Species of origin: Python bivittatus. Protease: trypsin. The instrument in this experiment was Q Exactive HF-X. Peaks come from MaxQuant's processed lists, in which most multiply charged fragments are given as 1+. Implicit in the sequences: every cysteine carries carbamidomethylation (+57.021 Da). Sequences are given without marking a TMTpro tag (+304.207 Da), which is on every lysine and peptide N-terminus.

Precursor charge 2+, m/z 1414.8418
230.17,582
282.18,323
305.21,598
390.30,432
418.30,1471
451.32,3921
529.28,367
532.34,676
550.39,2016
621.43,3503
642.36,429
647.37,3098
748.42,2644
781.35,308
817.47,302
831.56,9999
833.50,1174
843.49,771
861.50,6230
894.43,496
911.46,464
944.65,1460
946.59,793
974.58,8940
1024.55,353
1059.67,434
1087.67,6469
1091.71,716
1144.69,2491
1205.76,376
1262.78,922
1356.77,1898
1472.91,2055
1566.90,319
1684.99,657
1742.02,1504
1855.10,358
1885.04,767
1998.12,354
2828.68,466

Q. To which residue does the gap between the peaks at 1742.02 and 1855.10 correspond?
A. Gap: 113.08 | Match: leucine or isoleucine (L/I) | Residue mass: 113.08

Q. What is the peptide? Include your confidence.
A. LNDTLLLGPDPLGNFLPIAVK
Reliability: 0.99

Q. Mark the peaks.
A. 282.18 -> int(PIA); 305.21 -> cleaved tag; 390.30 -> a(1); 418.30 -> b(1); 451.32 -> y(1); 529.28 -> int(PLGNF); 532.34 -> b(2); 550.39 -> y(2); 621.43 -> y(3); 642.36 -> int(PLGNFL); 647.37 -> b(3); 748.42 -> b(4); 831.56 -> y(5); 833.50 -> a(5); 843.49 -> b(5)-H2O; 861.50 -> b(5); 944.65 -> y(6); 946.59 -> a(6); 974.58 -> b(6); 1059.67 -> a(7); 1087.67 -> b(7); 1091.71 -> y(7); 1144.69 -> b(8); 1205.76 -> y(8); 1262.78 -> y(9); 1356.77 -> b(10); 1472.91 -> y(11); 1566.90 -> b(12); 1684.99 -> y(13); 1742.02 -> y(14); 1855.10 -> y(15); 1885.04 -> b(15); 1998.12 -> b(16); 2828.68 -> precursor

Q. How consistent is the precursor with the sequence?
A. The m/z should be 1414.8427 in theory, so the error is -0.6 ppm.

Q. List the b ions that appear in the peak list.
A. b1, b2, b3, b4, b5, b6, b7, b8, b10, b12, b15 and b16.

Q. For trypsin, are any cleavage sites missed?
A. None present.

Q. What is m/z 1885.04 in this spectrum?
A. m/z 1885.04 is identified as b(15), representing the first 15 residues (LNDTLLLGPDPLGNF), charge 1+.